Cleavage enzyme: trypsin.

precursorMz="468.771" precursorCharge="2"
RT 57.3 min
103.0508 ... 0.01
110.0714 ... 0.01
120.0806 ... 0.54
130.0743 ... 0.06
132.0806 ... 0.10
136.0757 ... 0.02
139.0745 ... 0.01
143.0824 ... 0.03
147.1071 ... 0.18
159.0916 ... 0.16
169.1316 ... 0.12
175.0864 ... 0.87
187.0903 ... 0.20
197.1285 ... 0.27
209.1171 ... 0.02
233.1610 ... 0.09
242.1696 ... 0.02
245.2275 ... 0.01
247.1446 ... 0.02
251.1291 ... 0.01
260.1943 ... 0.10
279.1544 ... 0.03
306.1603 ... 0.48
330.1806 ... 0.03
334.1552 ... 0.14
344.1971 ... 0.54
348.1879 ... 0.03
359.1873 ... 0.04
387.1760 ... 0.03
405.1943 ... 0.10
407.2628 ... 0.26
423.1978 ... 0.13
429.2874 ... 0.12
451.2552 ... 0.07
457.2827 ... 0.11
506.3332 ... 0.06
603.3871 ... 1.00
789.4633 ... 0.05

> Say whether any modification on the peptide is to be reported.
None.

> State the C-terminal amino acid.
Lysine, K.

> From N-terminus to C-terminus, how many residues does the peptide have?
Its length is 7 residues.

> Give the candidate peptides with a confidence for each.
1. FWPVFIK: 98%

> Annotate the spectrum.
y2	260.1943
y3	407.2628
y4	506.3332
y5	603.3871
y6	789.4633
b2	334.1552
a2	306.1603
int(PV-CO)	169.1316
int(PV)	197.1285
int(VF)	247.1446
int(PVF)	344.1971
int(PVFI)	457.2827
Imm-F	120.0806
Imm-W	159.0916

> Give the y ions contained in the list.
y2, y3, y4, y5 and y6.

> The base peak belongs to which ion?
m/z 603.3871 = y5; the last 5 residues (PVFIK), charge 1+.

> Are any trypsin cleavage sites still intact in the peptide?
Missed cleavages: none.